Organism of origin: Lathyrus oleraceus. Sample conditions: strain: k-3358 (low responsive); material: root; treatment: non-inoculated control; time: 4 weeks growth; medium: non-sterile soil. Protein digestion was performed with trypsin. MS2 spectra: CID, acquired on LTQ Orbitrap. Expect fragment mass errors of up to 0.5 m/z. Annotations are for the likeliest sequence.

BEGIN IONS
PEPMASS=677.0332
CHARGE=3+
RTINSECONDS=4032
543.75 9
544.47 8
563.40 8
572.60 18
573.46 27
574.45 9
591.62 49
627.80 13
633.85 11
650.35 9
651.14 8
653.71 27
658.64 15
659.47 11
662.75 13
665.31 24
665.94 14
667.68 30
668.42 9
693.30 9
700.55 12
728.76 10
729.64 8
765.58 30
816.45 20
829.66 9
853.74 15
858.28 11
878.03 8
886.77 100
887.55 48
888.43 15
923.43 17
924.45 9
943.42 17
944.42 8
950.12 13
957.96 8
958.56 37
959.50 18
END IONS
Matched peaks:
| m/z | ion |
|---|---|
| 573.46 | y5 |
| 816.45 | y7 +QD |
| 887.55 | y8 +A |
| 958.56 | y9 +A |
| 543.75 | y10^2+ +K |
| 650.35 | y12^2+ +NV |
| 765.58 | y14^2+ +TE |
| 829.66 | y15^2+ +K |
| 858.28 | y16^2+ +G |
| 886.77 | y17^2+ +G |
| 591.62 | y17^3+ |
| 943.42 | b9 |
| 574.45 | y5 13C |
| 888.43 | y8 13C |
| 944.42 | b9 13C |
| 959.50 | y9 13C |
Top hit: AWGGKTENVKAAQDALLTR
How sure: 99%
Monoisotopic mass: 2028.0752 Da; Mass error: +1.2 ppm; Intensity explained: 57%; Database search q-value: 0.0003; Precursor neutral mass: 2028.078 Da